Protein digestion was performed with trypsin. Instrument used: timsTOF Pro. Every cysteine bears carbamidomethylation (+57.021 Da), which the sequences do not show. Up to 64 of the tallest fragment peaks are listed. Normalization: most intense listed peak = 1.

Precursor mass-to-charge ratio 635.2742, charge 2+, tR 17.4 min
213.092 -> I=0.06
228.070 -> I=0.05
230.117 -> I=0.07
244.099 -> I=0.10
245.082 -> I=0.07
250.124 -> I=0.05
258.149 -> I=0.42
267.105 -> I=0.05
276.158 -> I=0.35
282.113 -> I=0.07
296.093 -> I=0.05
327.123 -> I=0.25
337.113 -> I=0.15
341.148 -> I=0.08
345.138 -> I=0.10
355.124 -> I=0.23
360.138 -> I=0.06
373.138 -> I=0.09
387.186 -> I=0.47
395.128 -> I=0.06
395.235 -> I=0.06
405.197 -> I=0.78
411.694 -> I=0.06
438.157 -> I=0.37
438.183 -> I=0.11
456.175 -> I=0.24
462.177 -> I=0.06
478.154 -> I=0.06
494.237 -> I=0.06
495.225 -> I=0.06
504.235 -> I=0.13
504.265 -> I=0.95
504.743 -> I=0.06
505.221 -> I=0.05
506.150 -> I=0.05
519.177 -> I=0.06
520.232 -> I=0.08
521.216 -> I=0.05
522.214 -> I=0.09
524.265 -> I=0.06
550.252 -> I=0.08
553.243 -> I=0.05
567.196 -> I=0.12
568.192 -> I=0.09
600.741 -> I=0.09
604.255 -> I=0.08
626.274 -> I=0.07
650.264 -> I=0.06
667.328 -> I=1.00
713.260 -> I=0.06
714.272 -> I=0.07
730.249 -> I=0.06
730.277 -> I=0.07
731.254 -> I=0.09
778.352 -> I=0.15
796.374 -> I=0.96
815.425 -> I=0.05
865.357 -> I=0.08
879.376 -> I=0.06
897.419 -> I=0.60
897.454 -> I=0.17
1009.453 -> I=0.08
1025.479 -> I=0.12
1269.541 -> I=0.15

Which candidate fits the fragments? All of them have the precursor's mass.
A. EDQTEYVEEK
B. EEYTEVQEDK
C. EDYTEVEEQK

The peptide is EDQTEYVEEK (A).

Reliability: almost certain, 99%
Explained peaks:
258.149,y_2-H2O+
276.158,y_2+
345.138,a_3+
355.124,b_3-H2O+
373.138,b_3+
387.186,y_3-H2O+
405.197,y_3+
456.175,b_4-H2O+
504.235,y_8-H2O++
504.265,y_4+
626.274,precursor-H2O++
667.328,y_5+
778.352,y_6-H2O+
796.374,y_6+
865.357,b_7+
897.419,y_7+
1025.479,y_8+
1269.541,precursor+